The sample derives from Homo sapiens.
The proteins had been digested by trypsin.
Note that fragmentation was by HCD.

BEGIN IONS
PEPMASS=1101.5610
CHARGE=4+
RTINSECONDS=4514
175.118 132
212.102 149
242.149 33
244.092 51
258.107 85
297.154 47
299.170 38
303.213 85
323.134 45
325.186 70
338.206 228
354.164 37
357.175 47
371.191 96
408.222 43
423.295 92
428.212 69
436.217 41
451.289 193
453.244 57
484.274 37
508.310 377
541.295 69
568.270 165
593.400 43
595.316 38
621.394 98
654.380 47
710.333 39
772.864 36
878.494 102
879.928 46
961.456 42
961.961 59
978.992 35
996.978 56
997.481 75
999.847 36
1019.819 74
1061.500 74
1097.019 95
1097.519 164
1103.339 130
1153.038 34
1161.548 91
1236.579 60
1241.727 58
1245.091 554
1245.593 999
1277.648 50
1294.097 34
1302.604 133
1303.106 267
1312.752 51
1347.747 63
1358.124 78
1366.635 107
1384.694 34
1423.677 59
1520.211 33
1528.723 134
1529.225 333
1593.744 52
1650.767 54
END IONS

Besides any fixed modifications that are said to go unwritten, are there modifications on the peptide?
Yes, list cyclisation to pyroglutamate on the N-terminus and carbamidomethylation on C28.

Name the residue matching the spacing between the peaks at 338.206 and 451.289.
That is a gap of 113.083, so it matches leucine or isoleucine (L/I) (residue mass 113.084).

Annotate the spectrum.
175.12: y1
303.21: y2
595.32: y4
772.86: y11^2
879.93: y13^2
961.46: y14^2
996.98: y15^2
1061.50: y16^2
1097.02: y17^2
1245.09: y20^2
1302.60: y21^2
1366.64: y22^2
1528.72: y25^2
338.21: b3
451.29: b4
508.31: b5
621.39: b6
878.49: b8
1347.75: b12
1236.58: y20-NH3^2
1294.10: y21-NH3^2
1358.12: y22-NH3^2
1520.21: y25-NH3^2
423.30: a4
593.40: a6
212.10: int. PN
242.15: int. IQ
244.09: int. NE
258.11: int. QE
297.15: int. PAQ
299.17: int. GIQ
325.19: int. PNI
357.18: int. LNE
371.19: int. IQE
428.21: int. GIQE
453.24: int. PNIQ
484.27: int. IQEL
568.27: int. PNIQD
961.96: y14^2 M+1
997.48: y15^2 M+1
1097.52: y17^2 M+1
1245.59: y20^2 M+1
1303.11: y21^2 M+1
1529.23: y25^2 M+1

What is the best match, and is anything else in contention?
(-17.03)-QILLGIQELLNEPNIQDPAQAEAYTIYC(+57.02)QNRVEYEKR
Posterior probability: 99%

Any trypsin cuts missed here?
Uncut after R31 and K36; total 2.

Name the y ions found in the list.
y1, y2, y4, y11, y13, y14, y15, y16, y17, y20, y21, y22 and y25.

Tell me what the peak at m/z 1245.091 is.
It is y20^2 at m/z 1245.091: the last 20 residues (PAQAEAYTIYCQNRVEYEKR), charge 2+.